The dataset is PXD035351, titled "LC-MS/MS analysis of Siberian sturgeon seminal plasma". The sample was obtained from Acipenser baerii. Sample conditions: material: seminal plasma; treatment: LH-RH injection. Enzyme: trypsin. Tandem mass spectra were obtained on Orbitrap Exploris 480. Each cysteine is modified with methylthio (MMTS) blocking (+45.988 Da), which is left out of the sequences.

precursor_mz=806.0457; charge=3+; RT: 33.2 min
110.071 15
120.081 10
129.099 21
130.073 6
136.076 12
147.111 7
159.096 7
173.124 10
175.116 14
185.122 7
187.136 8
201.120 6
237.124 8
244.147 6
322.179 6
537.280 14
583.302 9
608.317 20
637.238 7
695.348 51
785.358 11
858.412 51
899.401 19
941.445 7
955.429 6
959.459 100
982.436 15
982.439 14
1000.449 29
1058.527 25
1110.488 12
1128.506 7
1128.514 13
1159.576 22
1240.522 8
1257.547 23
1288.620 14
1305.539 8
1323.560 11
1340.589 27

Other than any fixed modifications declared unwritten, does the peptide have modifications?
No.

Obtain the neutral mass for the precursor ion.
The m/z less the proton mass (1.00728), all multiplied by 3, is 2415.115 Da.

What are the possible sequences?
LANHFSDNTQETVTYSASQFR (99%)

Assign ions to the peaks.
175.116: y1
537.280: y4
608.317: y5
695.348: y6
858.412: y7
959.459: y8
1058.527: y9
1159.576: y10
1288.620: y11
583.302: b5
785.358: b7
899.401: b8
1000.449: b9
1128.506: b10
1257.547: b11
941.445: y8-H2O
982.436: y17-NH3^2
982.439: b9-H2O
1110.488: b10-H2O
1240.522: b11-NH3
1340.589: b12-H2O
110.071: imm. H
120.081: imm. F
136.076: imm. Y

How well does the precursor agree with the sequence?
The error is +2.5 ppm relative to the theoretical m/z of 806.0436.

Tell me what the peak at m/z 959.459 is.
m/z 959.459: y8, the last 8 residues (TYSASQFR), charge 1+.

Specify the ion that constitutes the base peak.
You are looking at y8 at m/z 959.459, which corresponds to the last 8 residues (TYSASQFR), charge 1+.